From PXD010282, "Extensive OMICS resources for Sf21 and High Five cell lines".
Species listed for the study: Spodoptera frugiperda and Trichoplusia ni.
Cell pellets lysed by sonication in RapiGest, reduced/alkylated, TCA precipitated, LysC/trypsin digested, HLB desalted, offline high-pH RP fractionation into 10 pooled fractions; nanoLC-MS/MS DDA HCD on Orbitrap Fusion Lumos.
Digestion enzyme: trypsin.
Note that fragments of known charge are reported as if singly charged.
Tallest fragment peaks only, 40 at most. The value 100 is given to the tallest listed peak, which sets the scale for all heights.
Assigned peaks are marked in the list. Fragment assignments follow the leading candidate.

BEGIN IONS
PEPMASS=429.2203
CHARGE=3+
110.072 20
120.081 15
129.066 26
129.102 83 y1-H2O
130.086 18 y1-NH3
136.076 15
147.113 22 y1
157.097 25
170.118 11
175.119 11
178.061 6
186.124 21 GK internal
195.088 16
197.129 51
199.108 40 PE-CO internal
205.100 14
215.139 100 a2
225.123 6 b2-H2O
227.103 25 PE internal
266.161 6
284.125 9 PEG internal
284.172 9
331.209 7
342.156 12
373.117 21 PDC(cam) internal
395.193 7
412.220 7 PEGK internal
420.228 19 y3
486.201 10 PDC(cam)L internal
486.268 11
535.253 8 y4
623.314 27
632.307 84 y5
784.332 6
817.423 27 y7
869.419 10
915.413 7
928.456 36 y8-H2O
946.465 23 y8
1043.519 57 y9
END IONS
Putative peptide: EIPEGKPDC(cam)LK
Chance of being right: 99%
Lower-ranked matches: none found
Theoretical neutral mass: 1284.6384 Da | Precursor mass error: +0.5 ppm | Intensity explained: 66% | Bonds covered: 7 of 10 | Precursor neutral mass: 1284.639 Da | Order not fixed by the main ion series: E1-I2, G5-K6, C9-L10